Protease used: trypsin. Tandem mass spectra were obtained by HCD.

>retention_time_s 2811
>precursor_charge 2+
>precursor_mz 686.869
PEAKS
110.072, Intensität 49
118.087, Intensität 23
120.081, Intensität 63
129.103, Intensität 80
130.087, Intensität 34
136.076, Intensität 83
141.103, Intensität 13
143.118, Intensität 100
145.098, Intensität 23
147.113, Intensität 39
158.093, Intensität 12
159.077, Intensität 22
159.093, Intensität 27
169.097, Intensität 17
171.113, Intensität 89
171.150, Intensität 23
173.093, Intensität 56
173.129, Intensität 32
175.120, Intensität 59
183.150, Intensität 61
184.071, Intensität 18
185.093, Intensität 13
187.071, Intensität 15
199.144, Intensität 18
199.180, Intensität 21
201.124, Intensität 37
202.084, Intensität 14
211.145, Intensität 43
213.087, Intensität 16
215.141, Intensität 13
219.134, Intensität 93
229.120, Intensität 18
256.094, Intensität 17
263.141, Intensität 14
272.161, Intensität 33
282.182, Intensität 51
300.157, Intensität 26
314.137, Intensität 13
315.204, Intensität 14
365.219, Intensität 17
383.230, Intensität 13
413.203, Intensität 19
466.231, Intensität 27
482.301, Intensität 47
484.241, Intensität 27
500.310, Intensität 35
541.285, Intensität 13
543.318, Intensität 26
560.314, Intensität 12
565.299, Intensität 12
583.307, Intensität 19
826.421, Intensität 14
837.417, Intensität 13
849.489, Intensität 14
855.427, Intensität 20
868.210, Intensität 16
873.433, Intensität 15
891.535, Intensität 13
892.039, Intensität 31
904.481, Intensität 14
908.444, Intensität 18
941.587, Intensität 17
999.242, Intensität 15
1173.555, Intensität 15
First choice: AVETTVNSAPIATV (confidence 0.90)
Elemental formula: C59H101N15O22
Theoretical neutral mass: 1371.7246 Da
Share of listed intensity explained: 33%
Cleavages seen: 5 of 13
Precursor neutral mass: 1371.723 Da
Stretches of unproven order: A1-V2, T4-A9, P10-A12
Assigned peaks:
ion	m/z
y1	118.087
y2	219.134
y5	500.310
b2	171.113
b3	300.157
b9	873.433
y2-H2O	201.124
y5-H2O	482.301
b5-H2O	484.241
b6-H2O	583.307
b9-H2O	855.427
a2	143.118
a3	272.161
internal API	282.182
internal PIAT	383.230